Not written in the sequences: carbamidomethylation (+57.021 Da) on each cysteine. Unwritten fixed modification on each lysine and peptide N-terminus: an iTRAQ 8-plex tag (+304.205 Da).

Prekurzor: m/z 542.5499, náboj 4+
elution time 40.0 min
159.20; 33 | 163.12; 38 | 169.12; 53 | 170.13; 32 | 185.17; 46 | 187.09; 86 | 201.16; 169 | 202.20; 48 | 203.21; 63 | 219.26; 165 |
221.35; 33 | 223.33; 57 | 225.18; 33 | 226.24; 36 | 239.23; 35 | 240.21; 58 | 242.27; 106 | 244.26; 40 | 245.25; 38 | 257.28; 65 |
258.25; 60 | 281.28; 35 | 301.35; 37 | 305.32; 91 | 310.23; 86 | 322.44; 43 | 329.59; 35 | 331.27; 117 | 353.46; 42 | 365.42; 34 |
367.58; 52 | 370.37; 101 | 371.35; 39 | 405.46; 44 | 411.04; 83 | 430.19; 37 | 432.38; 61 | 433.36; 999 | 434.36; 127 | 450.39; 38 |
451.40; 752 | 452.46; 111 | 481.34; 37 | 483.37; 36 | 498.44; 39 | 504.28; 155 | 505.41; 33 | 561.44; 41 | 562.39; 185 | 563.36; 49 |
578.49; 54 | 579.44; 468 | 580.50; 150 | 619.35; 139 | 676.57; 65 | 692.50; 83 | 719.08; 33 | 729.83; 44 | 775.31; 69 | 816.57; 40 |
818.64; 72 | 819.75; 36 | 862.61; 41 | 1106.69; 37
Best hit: QVSGGEDEIQQLQK (secure)
Modified residues: only the fixed ones
Monoisotopic mass: 2166.1742 Da
Error: -1.7 ppm
Explained intensity: 55%
Cleavages seen: 10 of 13
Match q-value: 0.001
Protein: Nipped-B protein (Nipbl, A0A0G2K0J4)
Location: 1634-1647
Explained peaks: 451.40 is y1; 226.24 is y1^2; 579.44 is y2; 692.50 is y3; 411.04 is y4^2; 818.64 is y12^2; 433.36 is b1; 619.35 is b3; 310.23 is b3^2; 676.57 is b4; 862.61 is b6; 1106.69 is b8; 561.44 is y2-18; 562.39 is y2-17; 452.46 is y1+i; 563.36 is y2-17+i; 580.50 is y2+i

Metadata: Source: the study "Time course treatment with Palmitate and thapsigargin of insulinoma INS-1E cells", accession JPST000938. Derived from Rattus rattus. The peptides come from proteins digested with trypsin. MS2 spectra: CID, acquired on LTQ Orbitrap Velos. The fragment scans are low resolution (about ±0.5 m/z).